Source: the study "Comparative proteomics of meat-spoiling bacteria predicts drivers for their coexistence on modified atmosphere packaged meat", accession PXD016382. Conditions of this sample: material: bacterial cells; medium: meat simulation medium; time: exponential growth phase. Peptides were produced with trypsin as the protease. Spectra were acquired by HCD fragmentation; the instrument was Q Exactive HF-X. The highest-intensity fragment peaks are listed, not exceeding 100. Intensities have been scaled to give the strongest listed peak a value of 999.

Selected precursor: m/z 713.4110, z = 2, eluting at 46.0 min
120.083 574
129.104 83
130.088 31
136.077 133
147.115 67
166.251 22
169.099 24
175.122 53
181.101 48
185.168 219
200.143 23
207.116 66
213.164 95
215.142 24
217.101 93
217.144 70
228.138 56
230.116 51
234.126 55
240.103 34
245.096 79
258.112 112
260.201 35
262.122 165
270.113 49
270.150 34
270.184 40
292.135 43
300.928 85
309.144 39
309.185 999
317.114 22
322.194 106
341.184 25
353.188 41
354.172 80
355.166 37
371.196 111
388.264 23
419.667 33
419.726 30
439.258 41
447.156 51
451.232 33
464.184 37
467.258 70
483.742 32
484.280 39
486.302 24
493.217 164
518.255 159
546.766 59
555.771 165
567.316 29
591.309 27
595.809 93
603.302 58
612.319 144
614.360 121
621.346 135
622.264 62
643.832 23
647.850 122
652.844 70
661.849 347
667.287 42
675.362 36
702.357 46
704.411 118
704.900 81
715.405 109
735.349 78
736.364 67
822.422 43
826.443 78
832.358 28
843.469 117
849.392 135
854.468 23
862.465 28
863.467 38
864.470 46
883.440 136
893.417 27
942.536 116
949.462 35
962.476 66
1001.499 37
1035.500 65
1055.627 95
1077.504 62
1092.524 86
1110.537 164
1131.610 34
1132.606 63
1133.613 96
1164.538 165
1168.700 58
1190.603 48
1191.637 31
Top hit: QELLVQTPEQLK - very high
Modifications: none
Error: +14.0 ppm
Matched intensity: 19%
Cleavages seen: 9 of 11
Residues whose order the peaks leave open: Q1-E2, P8-E9
Annotation: 129.10 y1-H2O, 130.09 y1-NH3, 147.12 y1, 230.12 a2, 240.10 b2-H2O, 258.11 b2, 260.20 y2, 353.19 b3-H2O, 354.17 b3-NH3, 371.20 b3, 388.26 y3, 467.26 b4-NH3, 484.28 b4, 614.36 y5, 704.41 p-H2O++, 704.90 p-NH3++, 715.41 y6, 826.44 y7-NH3, 843.47 y7, 942.54 y8, 1055.63 y9, 1168.70 y10